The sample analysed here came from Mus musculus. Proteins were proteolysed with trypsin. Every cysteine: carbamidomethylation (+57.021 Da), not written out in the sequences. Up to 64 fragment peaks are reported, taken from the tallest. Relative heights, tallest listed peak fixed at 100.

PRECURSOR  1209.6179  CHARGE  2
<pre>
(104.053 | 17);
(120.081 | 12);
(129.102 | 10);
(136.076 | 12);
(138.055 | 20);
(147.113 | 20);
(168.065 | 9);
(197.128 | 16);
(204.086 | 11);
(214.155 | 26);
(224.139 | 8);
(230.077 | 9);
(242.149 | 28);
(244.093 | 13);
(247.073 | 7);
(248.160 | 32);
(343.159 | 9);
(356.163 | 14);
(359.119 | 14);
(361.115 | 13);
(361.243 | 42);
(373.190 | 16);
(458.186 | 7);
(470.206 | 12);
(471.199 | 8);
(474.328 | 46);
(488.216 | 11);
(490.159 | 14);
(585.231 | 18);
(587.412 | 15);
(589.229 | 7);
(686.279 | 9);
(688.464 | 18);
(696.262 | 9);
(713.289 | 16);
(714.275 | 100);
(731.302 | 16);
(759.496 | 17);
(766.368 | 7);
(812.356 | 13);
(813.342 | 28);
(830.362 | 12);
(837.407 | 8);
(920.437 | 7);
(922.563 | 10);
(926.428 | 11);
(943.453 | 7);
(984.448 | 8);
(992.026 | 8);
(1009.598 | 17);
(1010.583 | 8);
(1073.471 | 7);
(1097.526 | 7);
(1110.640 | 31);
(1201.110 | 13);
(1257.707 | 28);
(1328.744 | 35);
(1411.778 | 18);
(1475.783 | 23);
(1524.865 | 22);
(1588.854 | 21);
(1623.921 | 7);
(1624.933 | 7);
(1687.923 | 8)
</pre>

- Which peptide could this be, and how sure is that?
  {"QLMDNEVLM[+15.9949]AFTSYATIILTK": "99%"}

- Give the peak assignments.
  y1 +K (147.113), y2 +T (248.160), y3 +L (361.243), y4 +I (474.328), y5 +I (587.412), y6 +T (688.464), y7 +A (759.496), y8 +Y (922.563), y9 +S (1009.598), y10 +T (1110.640), y11 +F (1257.707), y12 +A (1328.744), y13 +M[+15.9949] (1475.783), y14 +L (1588.854), y15 +V (1687.923), b2 +QL (242.149), b3 +M (373.190), b4 +D (488.216), b6 +NE (731.302), b8 +VL (943.453), y1-H2O (129.102), y13-CH4SO (1411.778), y14-CH4SO (1524.865), b2-H2O (224.139), b3-NH3 (356.163), b4-H2O (470.206), b5-NH3 (585.231), b6-H2O (713.289), b6-NH3 (714.275), b7-H2O (812.356), b7-NH3 (813.342), b8-NH3 (926.428), b9-NH3 (1073.471), b10-CH4SO (1097.526), a2 (214.155), precursor-NH3++ (1201.110), int. DN (230.077), int. NE (244.093), int. MD (247.073), int. NEV (343.159), int. DNE (359.119), int. MDN (361.115), int. DNEV (458.186), int. MDNE (490.159), imm. M (104.053), imm. F (120.081), imm. Y (136.076)